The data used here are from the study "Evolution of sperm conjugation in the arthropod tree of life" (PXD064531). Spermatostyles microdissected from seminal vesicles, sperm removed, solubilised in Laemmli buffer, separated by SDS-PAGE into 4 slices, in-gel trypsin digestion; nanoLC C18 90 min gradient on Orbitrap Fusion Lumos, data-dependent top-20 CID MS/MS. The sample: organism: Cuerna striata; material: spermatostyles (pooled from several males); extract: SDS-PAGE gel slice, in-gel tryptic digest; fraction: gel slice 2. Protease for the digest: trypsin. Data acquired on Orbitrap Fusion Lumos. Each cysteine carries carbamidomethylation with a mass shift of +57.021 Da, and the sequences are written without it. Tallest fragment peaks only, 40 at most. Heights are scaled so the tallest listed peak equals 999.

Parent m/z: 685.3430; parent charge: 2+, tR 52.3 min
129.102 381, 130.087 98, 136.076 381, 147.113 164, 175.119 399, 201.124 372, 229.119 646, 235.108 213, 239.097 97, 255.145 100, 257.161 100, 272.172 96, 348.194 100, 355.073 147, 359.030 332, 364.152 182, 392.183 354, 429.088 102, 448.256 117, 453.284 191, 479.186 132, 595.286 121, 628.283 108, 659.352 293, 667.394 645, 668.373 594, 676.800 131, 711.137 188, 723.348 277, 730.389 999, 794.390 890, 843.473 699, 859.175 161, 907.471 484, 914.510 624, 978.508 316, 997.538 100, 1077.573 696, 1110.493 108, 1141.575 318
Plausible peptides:
1. VEYALAQM(ox)TTAR 99%
Formula: C58H96N16O20S
Cleavages seen: 8 of 11
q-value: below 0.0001
Peak annotations: 175.12 [y_1]; 448.26 [y_4]; 595.29 [y_5]; 723.35 [y_6]; 794.39 [y_7]; 907.47 [y_8]; 978.51 [y_9]; 1141.58 [y_10]; 229.12 [b_2]; 392.18 [b_3]; 659.35 [y_6-64]; 730.39 [y_7-64]; 843.47 [y_8-64]; 914.51 [y_9-64]; 1077.57 [y_10-64]; 201.12 [a_2]; 348.19 [internal-YAL]; 364.15 [internal-EYA]; 136.08 [imm(Y)]